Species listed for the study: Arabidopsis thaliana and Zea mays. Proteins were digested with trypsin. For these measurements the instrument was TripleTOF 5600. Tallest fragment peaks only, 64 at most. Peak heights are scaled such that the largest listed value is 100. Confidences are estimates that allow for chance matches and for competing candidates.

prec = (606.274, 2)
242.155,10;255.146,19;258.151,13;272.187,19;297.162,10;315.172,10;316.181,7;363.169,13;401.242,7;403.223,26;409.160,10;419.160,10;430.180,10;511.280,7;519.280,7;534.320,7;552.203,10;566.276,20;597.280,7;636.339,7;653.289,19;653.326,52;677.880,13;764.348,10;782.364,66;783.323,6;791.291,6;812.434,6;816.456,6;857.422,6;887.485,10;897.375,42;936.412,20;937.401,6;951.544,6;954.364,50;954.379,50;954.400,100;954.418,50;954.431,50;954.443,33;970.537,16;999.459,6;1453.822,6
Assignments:
y(2) +PR	272.187
y(3) +M	403.223
y(4) +Y	566.276
y(5) +S	653.326
y(6) +E	782.364
y(7) +D	897.375
y(8) +G	954.400
b(3) +SGI	258.151
b(4) +G	315.172
b(5) +D	430.180
y(2)-NH3	255.146
y(6)-H2O	764.348
y(8)-H2O	936.412
y(8)-NH3	937.401
b(4)-H2O	297.162
b(8)-H2O	791.291
parent-H2O^2+	597.280
Ranking:
#1 SGIGDESYMPR (prob. 99%)
Theoretical neutral mass: 1210.5288 Da
Explained intensity: 50%
Cleavages seen: 7 of 10
Measured neutral mass: 1210.533 Da
Order not shown by the fragments: S1-I3, P10-R11